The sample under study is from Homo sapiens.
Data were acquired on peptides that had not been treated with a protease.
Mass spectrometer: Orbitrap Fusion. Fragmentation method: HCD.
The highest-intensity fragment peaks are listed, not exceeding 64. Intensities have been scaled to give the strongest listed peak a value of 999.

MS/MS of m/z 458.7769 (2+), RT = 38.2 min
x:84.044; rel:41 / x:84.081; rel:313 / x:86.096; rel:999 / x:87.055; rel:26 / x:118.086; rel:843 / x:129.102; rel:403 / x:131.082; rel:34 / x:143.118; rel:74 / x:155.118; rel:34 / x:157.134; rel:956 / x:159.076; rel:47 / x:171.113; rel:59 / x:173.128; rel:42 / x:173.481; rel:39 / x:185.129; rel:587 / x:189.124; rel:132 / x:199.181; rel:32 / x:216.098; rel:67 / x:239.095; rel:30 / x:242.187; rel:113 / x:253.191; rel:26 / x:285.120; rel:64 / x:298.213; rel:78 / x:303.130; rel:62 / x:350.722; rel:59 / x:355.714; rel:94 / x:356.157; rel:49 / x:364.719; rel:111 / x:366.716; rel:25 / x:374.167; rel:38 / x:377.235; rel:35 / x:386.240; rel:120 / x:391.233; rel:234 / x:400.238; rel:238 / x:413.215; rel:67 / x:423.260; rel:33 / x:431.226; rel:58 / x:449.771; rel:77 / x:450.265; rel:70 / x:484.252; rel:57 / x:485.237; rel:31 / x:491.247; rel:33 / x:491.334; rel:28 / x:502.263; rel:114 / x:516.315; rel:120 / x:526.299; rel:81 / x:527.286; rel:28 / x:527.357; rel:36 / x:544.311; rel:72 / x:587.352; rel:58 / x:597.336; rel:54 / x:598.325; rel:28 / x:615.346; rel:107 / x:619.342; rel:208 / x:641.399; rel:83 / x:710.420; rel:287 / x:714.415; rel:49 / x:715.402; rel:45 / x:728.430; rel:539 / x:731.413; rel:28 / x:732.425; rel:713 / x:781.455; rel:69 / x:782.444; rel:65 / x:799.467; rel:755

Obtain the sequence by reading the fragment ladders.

The precursor is at m/z 458.7769, its charge is 2+, and its neutral mass is 915.539 Da.

Series: y; read from: C-terminus; start: water plus a proton (19.018):
y1 118.086: +99.068 = V
y2 189.124: +71.038 = A
y ion 491.247: +302.123 = a stretch that the mass alone does not identify
y ion 619.342: +128.095 = K
y ion 732.425: +113.083 = L/I
From: last y ion; to: whole peptide (MH+); difference: 184.12 = a gap (could be A + L/I, in either order)

Starting from a proton (1.007), the b series reads from the N-terminus:
b2 185.129: +184.122 = a gap (could be A + L/I, in either order)
b3 298.213: +113.084 = L/I
b5 527.357: +229.144 = a gap (could be K + T, in either order)
b6 641.399: +114.042 = N
b7 728.430: +87.031 = S
b8 799.467: +71.037 = A
Final b -> MH+ less water: 99.07 = V

Across the two ladders, b 527.357 to the complement of y 491.247: 101.05 = T

Partial sequence: (184.122 Da)LKTNSAV. Each L may be isoleucine.

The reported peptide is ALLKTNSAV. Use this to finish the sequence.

184.122: AL, 184.121 by calculation
The whole peptide comes to 915.539 Da, against 915.539 measured.

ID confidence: 99%
Peak identities:
y1+ 118.086
y2+ 189.124
y5+ 491.247
y6+ 619.342
y7+ 732.425
y7++ 366.716
y8++ 423.260
b2+ 185.129
b3+ 298.213
b5+ 527.357
b6+ 641.399
b7+ 728.430
b7++ 364.719
b8+ 799.467
b8++ 400.238
y2-H2O+ 171.113
y7-H2O+ 714.415
y7-NH3+ 715.402
b7-H2O+ 710.420
b7-H2O++ 355.714
b8-H2O+ 781.455
b8-NH3+ 782.444
b8-H2O++ 391.233
a2+ 157.134
prec-H2O++ 449.771
prec-NH3++ 450.265
internal SA-CO 131.082
internal SA 159.076
internal TN 216.098
internal LK 242.187
internal TNS-H2O 285.120
internal TNS 303.130
internal TNSA 374.167
internal KTNS 431.226
Imm-K-NH3 84.081
Imm-L/I 86.096
Imm-N 87.055